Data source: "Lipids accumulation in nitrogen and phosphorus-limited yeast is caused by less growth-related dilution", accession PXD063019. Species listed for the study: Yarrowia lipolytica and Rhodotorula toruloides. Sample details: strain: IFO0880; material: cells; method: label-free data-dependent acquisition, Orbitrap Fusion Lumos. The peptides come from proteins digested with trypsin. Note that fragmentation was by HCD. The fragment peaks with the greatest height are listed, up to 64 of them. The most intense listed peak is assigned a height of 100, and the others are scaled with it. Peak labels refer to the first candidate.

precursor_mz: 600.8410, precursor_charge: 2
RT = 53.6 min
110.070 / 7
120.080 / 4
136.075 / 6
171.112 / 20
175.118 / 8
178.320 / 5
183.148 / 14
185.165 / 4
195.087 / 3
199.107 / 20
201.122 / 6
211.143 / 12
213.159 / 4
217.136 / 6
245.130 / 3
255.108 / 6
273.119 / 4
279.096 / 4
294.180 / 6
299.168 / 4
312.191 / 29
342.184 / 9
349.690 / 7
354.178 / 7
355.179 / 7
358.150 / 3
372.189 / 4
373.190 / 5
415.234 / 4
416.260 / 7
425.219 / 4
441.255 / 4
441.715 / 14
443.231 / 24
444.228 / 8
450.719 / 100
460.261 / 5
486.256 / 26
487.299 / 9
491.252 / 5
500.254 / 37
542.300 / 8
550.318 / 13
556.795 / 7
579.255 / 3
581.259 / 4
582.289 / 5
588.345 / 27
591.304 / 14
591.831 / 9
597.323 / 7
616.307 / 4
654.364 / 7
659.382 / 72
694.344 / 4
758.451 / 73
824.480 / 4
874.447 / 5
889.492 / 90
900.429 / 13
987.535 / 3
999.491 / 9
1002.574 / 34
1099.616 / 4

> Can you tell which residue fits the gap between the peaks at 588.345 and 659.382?
The gap equals 71.037 and corresponds to alanine (A), which has a residue mass of 71.037.

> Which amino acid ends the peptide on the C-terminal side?
R, that is, arginine.

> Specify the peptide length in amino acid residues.
The peptide has 12 residues.

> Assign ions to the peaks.
889.492 y9+ | 758.451 y8+ | 659.382 y7+ | 1002.574 y10+ | 312.191 b3+ | 588.345 y6+ | 443.231 b4+ | 199.107 b2+ | 171.112 a2+ | 183.148 int(PI-CO) | 550.318 y11++ | 211.143 int(PI) | 591.831 precursor-H2O++ | 342.184 int(PIM) | 487.299 y5+ | 542.300 b5+ | 175.118 y1+ | 416.260 y4+ | 217.136 int(IM-CO) | 294.180 b3-H2O+ | 441.255 int(PIMV) | 415.234 a4+ | 425.219 b4-H2O+ | 245.130 int(IM)

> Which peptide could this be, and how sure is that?
TPIMVATAVAAR (99%)

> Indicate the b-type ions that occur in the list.
b2, b3, b4 and b5.

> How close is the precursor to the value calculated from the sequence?
The mass error is -1.8 ppm, as the calculated m/z is 600.8421.

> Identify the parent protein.
RNA helicase (FGENESH: predicted gene_2.381, A0A0K3CDW2, Rhodotorula toruloides), residues 486 to 497 (other genes whose proteins hold it: 1).